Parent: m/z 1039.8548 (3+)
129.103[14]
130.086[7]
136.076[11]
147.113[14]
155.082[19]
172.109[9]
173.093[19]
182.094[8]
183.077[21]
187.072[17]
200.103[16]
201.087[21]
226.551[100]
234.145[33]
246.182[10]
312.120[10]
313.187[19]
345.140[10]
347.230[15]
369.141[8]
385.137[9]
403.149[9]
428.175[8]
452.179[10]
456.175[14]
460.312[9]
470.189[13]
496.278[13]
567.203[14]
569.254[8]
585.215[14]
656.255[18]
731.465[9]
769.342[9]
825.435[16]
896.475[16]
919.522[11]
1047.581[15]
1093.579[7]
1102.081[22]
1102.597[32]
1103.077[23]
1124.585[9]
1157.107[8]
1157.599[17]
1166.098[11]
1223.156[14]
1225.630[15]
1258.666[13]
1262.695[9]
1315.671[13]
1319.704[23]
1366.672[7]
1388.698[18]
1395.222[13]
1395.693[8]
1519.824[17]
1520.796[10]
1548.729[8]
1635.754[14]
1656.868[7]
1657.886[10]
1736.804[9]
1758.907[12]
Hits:
* EAEGTDALQGFQITHSLGGGTGAGMGTLLISK 0.90
Modified residues: none; Theoretical neutral mass: 3116.5448 Da; Intensity explained: 48%; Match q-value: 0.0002; Neutral mass: 3116.543 Da
Fragment annotation: y1-H2O+ at 129.10 | y1-NH3+ at 130.09 | y1+ at 147.11 | a2+ at 173.09 | b2-H2O+ at 183.08 | internal EG at 187.07 | b2+ at 201.09 | y2+ at 234.15 | b3-H2O+ at 312.12 | internal ALQ at 313.19 | internal GTDA at 345.14 | y3+ at 347.23 | b4-H2O+ at 369.14 | internal EGTD at 403.15 | y4+ at 460.31 | b5-H2O+ at 470.19 | b6-H2O+ at 585.22 | b7-H2O+ at 656.26 | y7+ at 731.47 | b8-H2O+ at 769.34 | y9+ at 919.52 | y11+ at 1047.58 | y23-NH3++ at 1093.58 | y23++ at 1102.08 | y24-H2O++ at 1157.11 | y24-NH3++ at 1157.60 | y24++ at 1166.10 | y14+ at 1262.70 | y27++ at 1315.67 | y15+ at 1319.70 | y17+ at 1519.82 | y18+ at 1656.87

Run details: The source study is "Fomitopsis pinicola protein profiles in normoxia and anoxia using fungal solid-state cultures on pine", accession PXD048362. The sample is from Fomitopsis pinicola. Proteins were subjected to digestion with trypsin. Spectrometer: Orbitrap Exploris 480.